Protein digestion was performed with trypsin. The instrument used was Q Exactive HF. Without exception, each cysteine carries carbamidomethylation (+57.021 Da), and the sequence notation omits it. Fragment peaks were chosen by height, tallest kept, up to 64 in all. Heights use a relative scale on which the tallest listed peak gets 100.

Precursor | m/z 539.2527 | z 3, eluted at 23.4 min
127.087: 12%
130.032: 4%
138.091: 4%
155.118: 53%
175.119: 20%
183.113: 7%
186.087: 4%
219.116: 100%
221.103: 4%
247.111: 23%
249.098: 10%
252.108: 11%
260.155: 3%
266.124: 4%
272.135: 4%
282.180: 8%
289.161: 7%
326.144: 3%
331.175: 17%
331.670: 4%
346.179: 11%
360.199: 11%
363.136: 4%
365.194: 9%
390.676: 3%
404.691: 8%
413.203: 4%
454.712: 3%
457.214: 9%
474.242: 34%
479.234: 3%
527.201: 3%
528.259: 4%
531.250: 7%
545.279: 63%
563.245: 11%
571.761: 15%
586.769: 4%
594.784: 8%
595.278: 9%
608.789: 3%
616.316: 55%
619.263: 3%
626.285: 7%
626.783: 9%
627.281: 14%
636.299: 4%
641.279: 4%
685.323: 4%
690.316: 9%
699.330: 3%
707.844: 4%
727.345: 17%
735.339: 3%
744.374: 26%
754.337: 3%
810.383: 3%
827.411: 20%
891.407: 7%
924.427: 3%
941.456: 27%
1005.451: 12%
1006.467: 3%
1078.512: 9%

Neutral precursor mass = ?
First m/z − 1.00728, then × 3: 1614.736 Da.

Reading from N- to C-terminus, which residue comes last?
R, arginine.

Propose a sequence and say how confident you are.
M[Oxidation]VVQHNM[Oxidation]QAANANR
Match probability: 99%

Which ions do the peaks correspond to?
y_1	175.119
y_2	289.161
y_3	360.199
y_5	545.279
y_6	616.316
y_7	744.374
y_8	891.407
y_9	1005.451
y_12²⁺	685.323
b_2	247.111
b_3	346.179
b_4	474.242
b_10²⁺	571.761
y_2-NH3	272.135
y_7-NH3	727.345
y_8-CH4SO	827.411
y_9-CH4SO	941.456
y_10-CH4SO	1078.512
y_11-NH3²⁺	627.281
b_2-CH4SO	183.113
b_3-CH4SO	282.180
b_4-NH3	457.214
b_10-NH3²⁺	563.245
a_2	219.116
internal AN	186.087
internal HN	252.108
internal QH	266.124
internal VQH	365.194
internal VQHN	479.234
internal QHNM[Oxidation]	527.201